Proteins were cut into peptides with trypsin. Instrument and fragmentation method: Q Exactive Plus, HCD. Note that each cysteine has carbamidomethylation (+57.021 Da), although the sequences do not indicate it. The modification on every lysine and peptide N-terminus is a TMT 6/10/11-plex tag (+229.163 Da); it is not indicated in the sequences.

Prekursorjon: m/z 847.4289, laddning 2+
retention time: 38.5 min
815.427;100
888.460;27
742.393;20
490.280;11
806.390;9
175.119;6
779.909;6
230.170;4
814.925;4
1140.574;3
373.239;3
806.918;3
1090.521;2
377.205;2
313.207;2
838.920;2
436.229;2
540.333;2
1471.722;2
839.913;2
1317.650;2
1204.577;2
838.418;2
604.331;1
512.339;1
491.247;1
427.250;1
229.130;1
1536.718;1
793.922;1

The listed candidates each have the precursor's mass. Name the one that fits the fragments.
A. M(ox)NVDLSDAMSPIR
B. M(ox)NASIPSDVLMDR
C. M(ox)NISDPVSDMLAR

Best fit: C
The b and y ions that match come to 4 for A, 4 for B and 10 for C.

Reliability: high
Fragment matches: 175.119 = y1 | 229.130 = y2-NH3 | 230.170 = intact tag | 377.205 = b1 | 427.250 = b2-CH4SO | 490.280 = y4 | 491.247 = b2 | 540.333 = b3-CH4SO | 604.331 = b3 | 742.393 = b5-CH4SO | 806.390 = b5 | 815.427 = precursor-CH4SO(2+) | 838.418 = precursor-H2O(2+) | 838.920 = precursor-NH3(2+) | 888.460 = y8 | 1090.521 = y10 | 1140.574 = b9-CH4SO | 1204.577 = b9 | 1317.650 = y12